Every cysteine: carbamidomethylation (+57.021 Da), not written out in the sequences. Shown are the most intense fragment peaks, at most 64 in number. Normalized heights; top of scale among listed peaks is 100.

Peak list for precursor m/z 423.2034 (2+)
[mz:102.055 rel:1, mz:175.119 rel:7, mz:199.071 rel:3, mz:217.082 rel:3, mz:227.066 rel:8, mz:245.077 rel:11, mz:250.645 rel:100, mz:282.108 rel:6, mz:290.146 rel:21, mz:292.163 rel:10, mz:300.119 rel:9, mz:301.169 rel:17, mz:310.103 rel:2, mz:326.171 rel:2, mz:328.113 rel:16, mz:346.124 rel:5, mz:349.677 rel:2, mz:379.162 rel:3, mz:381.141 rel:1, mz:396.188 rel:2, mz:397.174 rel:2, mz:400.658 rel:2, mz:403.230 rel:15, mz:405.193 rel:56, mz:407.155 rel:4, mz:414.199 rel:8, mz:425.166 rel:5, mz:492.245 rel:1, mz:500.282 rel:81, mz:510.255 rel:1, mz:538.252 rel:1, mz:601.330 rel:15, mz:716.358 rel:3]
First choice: EDTPLDR
Match confidence: very strong
Modified residues: none
Molecular formula: C34H56N10O15
Calculated mass: 844.3927 Da
Matched intensity: 78%
Bond coverage: 6 of 6
Peak assignments: y1 = 175.119; y2 = 290.146; y3 = 403.230; y4 = 500.282; y4^2 = 250.645; y5 = 601.330; y5^2 = 301.169; y6 = 716.358; b2 = 245.077; b3 = 346.124; y5-H2O^2 = 292.163; y6-H2O^2 = 349.677; b2-H2O = 227.066; b3-H2O = 328.113; b4-H2O = 425.166; b5-H2O = 538.252; a1 = 102.055; a2 = 217.082; p-H2O^2 = 414.199; int PLD = 326.171

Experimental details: The sample: run type: standard. How were the ions fragmented? By HCD. Source: synthetic peptides.